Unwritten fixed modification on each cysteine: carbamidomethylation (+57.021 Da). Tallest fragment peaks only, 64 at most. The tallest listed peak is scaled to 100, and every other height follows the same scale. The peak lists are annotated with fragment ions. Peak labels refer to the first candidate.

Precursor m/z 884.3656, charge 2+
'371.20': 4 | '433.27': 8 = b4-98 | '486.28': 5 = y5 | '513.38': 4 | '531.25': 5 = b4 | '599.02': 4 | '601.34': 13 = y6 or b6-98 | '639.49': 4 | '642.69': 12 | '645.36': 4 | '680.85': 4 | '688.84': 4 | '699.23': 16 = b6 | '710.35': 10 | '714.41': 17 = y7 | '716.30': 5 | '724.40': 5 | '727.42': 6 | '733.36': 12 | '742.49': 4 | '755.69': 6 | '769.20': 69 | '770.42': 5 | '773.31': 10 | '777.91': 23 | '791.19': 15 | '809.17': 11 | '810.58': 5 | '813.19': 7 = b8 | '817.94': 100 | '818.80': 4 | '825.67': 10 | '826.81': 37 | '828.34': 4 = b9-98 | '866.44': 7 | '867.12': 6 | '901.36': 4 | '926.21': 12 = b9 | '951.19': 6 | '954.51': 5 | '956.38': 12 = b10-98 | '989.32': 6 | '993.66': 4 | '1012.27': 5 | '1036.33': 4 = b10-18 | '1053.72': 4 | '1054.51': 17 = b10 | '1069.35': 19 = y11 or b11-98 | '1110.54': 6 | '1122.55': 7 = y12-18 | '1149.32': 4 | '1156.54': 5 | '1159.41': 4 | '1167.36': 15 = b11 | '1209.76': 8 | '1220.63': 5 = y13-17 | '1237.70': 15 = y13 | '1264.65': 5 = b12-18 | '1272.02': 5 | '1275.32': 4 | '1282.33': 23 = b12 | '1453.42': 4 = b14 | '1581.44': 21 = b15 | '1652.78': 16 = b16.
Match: TM(+15.99)DS(+79.97)PAGGLQLDGNQAP, 0.70; alternatively T(+79.97)M(+15.99)DSPAGGLQLDGNQAP, 0.25

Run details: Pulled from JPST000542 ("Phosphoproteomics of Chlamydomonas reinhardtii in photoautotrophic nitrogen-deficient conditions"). The sample: organism: Chlamydomonas reinhardtii; material: cells; genotype: wild type; medium: photoautotrophic, nitrogen-deficient, air with 5% CO2. The peptides result from digestion with trypsin. Run on LTQ Orbitrap. MS2 resolution: low (0.5 m/z tolerance).